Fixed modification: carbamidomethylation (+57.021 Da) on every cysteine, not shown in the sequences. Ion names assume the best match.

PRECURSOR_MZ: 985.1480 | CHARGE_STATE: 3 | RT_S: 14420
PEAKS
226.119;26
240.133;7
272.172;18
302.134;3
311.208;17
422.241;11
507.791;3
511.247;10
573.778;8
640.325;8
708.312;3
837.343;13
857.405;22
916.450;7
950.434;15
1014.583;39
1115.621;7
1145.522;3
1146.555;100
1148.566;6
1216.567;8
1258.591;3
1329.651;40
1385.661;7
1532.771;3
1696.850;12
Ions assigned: 573.778 y10 2+, 708.312 y6, 837.343 y7, 950.434 y8, 1146.555 y10, 1385.661 b12, 1532.771 b13
Proposed peptides:
- LDQAFINGHFELFFQPVIECASSQR (prob. 90%)
Formula: C134H197N35O39S; Calculated monoisotopic mass: 2952.4229 Da; Error: -0.2 ppm; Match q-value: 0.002

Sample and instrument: The origin of the sample is Pseudomonas putida KT2440. Sample conditions: strain: PaW85 (KT2440 isogenic); material: whole cells; genotype: truA deletion; medium: M9 glucose + casamino acids; time: mid-log phase. The proteins underwent trypsin digestion. Spectrometer: LTQ Orbitrap XL.